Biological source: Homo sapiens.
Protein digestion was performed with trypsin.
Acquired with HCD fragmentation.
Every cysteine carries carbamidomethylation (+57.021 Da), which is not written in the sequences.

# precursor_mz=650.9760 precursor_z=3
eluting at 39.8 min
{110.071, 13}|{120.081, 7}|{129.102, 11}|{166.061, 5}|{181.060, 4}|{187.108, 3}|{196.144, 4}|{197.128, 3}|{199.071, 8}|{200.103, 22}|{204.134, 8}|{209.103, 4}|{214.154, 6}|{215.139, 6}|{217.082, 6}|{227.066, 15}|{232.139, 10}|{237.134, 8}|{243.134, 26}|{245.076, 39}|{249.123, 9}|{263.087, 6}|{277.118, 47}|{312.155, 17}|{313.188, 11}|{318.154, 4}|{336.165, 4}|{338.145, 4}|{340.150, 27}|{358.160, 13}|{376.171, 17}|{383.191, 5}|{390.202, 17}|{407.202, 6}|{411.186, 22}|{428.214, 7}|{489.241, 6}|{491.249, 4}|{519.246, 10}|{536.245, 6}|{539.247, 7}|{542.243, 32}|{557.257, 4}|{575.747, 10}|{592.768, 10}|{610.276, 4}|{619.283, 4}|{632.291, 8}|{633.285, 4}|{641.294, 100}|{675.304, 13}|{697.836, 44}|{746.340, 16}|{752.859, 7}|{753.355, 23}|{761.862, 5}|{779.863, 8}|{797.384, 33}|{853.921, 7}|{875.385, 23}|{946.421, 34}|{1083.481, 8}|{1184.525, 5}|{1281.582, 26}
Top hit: EDIAQIPTHAEAGEQEGR, 99%
Mods: none
Error: -0.9 ppm
Matched intensity: 71%
Backbone bonds with an ion: 13 of 17
Protein: Zinc finger protein with KRAB and SCAN domains 4 (ZKSCAN4, Q969J2)
Location: 289-306
Taxon: Homo sapiens
Neutral mass: 1949.906 Da
Annotated peaks: y2 +GR (232.139), y4 +QE (489.241), y6 +GE (675.304), y7 +A (746.340), y8 +E (875.385), y9 +A (946.421), y10 +H (1083.481), y10++ (542.243), y11 +T (1184.525), y11++ (592.768), y12 +P (1281.582), y12++ (641.294), y13++ +I (697.836), y14++ +Q (761.862), y15++ +A (797.384), y16++ +I (853.921), b2 +ED (245.076), b3 +I (358.160), b5 +AQ (557.257), y12-H2O++ (632.291), y14-H2O++ (752.859), y14-NH3++ (753.355), b2-H2O (227.066), b3-H2O (340.150), b4-H2O (411.186), b5-H2O (539.247), a2 (217.082), int AQ (200.103), int HA (209.103), int IAQ (313.188), int PTH-H2O (318.154), int PTH (336.165), int HAE (338.145), int PTHA (407.202), int DIAQ (428.214), int PTHAE (536.245), H immonium (110.071)